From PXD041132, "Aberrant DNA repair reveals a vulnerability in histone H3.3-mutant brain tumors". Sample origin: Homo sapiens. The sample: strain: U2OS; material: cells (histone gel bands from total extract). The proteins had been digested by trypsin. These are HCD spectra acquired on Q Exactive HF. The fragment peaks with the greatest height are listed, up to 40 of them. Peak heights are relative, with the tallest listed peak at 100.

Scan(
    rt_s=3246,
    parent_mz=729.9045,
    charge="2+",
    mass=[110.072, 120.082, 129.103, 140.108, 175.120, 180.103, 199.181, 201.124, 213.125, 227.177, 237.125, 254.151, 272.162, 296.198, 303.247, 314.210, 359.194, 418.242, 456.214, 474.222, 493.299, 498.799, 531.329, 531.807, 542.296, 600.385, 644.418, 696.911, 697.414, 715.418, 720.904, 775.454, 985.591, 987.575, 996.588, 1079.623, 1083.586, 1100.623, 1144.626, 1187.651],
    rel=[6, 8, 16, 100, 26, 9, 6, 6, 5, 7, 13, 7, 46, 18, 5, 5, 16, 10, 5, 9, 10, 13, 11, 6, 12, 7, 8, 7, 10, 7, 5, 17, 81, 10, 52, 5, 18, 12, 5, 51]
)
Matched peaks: 175.120 (y1); 199.181 (LL-CO internal); 227.177 (LL internal); 254.151 (b2-H2O); 272.162 (b2); 359.194 (b3); 418.242 (y3); 456.214 (b4-H2O); 474.222 (b4); 493.299 (y8++); 531.329 (y4); 542.296 (y9-NH3++); 644.418 (y5); 720.904 (prec-H2O++); 775.454 (y6); 985.591 (y8); 1083.586 (y9-NH3); 1100.623 (y9); 1187.651 (y10)
Leading candidate: SK[+56.0262]SDPIMLLKDR - good, 90%
Mods: propionylation on K2
Chemical formula: C63H111N17O20S
Calculated mass: 1457.7912 Da
Mass error: +2.2 ppm
Bonds covered: 8 of 11
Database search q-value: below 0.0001
Protein's organism: Homo sapiens
Order not shown by the fragments: S1-K2, P5-I6, K10-D11